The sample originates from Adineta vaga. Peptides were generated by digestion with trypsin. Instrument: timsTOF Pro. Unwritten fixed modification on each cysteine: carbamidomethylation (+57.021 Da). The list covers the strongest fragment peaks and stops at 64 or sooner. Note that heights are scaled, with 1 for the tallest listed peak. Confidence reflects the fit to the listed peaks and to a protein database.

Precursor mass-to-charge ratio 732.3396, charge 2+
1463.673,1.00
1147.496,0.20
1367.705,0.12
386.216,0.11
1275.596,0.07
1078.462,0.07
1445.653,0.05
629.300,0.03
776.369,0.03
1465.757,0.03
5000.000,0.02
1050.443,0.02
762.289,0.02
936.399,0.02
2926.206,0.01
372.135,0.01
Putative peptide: TSKPNCFGADPNR
Certainty: confident, 99%
Matched intensity: 86%
Cleavages seen: 7 of 12
Precursor neutral mass: 1462.665 Da
Fragment assignments: y(3) at 386.216, y(6) at 629.300, y(7) at 776.369, y(8) at 936.399, y(9) at 1050.443, y(10) at 1147.496, y(11) at 1275.596, b(10) at 1078.462, p at 1463.673, int(PNC) at 372.135